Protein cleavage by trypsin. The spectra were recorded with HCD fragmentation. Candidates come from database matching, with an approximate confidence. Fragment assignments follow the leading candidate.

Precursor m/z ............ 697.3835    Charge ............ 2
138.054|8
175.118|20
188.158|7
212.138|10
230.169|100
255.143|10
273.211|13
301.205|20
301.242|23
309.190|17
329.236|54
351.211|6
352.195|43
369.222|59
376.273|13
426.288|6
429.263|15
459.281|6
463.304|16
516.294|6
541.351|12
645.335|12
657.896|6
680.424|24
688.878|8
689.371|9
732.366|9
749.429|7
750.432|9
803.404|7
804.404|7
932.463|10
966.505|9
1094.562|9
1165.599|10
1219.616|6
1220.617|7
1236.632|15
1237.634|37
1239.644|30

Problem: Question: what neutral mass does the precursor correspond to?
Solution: Mass (neutral) 1392.752 Da, computed as (m/z − 1.00728) × 2.

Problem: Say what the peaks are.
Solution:
intact tag 230.169
a1 273.211
b1 301.205
y1 376.273
b2 429.263
y2 463.304
b3 516.294
b4 645.335
b5 732.366
y5 749.429
b6 803.404
b6 isotope 804.404

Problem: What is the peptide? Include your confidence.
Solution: (+229.16)-AQSESAQSK(+229.16) (99%)

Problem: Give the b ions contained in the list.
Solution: b1, b2, b3, b4, b5 and b6.

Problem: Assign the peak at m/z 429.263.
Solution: That's b2 at m/z 429.263, in other words the first 2 residues (AQ), charge 1+.